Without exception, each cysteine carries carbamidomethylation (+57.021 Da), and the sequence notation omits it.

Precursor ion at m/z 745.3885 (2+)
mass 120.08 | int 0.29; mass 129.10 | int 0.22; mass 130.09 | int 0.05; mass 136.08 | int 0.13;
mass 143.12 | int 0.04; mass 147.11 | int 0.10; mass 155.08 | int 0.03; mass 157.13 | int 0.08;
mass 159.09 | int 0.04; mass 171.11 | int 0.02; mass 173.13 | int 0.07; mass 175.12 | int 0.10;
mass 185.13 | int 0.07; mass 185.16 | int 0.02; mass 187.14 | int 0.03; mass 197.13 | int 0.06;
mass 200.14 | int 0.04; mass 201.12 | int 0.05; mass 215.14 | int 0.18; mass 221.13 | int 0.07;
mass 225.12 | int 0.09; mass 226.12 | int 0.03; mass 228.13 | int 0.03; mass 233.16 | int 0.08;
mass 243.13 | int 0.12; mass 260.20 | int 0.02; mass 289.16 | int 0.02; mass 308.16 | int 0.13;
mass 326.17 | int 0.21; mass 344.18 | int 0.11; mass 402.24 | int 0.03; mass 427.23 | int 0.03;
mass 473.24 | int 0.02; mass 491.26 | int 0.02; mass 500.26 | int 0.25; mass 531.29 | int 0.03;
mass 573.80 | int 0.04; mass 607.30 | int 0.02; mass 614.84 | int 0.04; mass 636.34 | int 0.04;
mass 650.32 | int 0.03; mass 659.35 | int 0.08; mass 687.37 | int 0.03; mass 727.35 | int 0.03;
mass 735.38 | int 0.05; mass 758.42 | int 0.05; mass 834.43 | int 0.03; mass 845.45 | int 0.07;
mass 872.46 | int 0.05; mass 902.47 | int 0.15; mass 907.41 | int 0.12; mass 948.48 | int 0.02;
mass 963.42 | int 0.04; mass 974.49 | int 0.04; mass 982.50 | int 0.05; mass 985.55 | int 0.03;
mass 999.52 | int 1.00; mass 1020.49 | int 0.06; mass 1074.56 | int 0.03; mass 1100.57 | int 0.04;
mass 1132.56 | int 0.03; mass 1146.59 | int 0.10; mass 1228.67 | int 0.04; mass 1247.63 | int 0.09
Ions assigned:
ion	m/z
y9	999.52
Imm-F	120.08
y9^2	500.26
b3-18	326.17
a2	215.14
y8	902.47
b2	243.13
b3	344.18
y10	1146.59
y1	175.12
b2-18	225.12
y11	1247.63
y5	659.35
y7	845.45
y6	758.42
y9-17	982.50
y10^2	573.80
int VQ-28	200.14
int VQ	228.13
int PG	155.08
y3	402.24
y4	531.29
b4-18	473.24
y2	289.16
Suggested sequence: ELTFPGSVQEINR
Posterior probability: 99%
Chemical formula: C65H104N18O22; Theoretical neutral mass: 1488.7573 Da; Explained intensity: 59%; Bond coverage: 11 of 12; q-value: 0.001; Neutral mass: 1488.762 Da; Residues the ladder does not order: E1-L2

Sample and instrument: enzyme=trypsin. Acquisition details: instrument Q Exactive HF, fragmentation HCD.